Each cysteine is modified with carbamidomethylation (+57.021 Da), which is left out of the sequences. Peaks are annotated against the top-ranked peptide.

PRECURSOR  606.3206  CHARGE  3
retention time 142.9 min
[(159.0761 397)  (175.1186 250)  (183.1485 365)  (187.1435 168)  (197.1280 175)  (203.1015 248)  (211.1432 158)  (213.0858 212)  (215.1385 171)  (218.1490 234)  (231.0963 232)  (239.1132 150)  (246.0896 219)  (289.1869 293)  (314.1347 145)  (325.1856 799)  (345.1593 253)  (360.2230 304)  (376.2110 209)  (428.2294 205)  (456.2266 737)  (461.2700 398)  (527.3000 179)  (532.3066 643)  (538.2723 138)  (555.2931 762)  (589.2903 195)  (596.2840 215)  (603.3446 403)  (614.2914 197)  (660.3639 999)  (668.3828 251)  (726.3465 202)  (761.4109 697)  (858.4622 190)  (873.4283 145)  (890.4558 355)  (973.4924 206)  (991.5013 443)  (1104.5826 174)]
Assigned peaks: 159.0761: b2+ | 183.1485: int(PL-CO) | 187.1435: int(IT-CO) | 197.1280: int(IT-H2O) | 203.1015: int(TE-CO) | 211.1432: int(PL) | 213.0858: int(TE-H2O) | 215.1385: int(IT) | 218.1490: y2+ | 231.0963: int(TE) | 246.0896: int(NM) | 289.1869: y3+ | 325.1856: int(PLN) | 345.1593: int(NMV) | 360.2230: y4+ | 456.2266: int(PLNM) | 461.2700: y5+ | 532.3066: y6+ | 555.2931: int(PLNMV) | 596.2840: b6-H2O+ | 603.3446: y7+ | 614.2914: b6+ | 660.3639: y8+ | 761.4109: y9+ | 873.4283: y10-NH3+ | 890.4558: y10+ | 973.4924: y11-H2O+ | 991.5013: y11+ | 1104.5826: y12+
Proposed sequence: SAPLNMVITETGAATAAAK, probability 99%
Molecular formula: C77H133N21O27S; Monoisotopic mass: 1815.9400 Da; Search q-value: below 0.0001; Order not shown by the fragments: S1-A2, P3-M6, A18-K19

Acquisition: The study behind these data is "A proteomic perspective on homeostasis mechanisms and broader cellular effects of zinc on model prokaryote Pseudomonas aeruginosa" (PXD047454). The specimen is from Pseudomonas aeruginosa PAO1. Recorded for this sample: material: cells; medium: M9 minimal medium; time: 16 h (mid-log phase). Digestion was done with trypsin. MS/MS acquired on Q Exactive.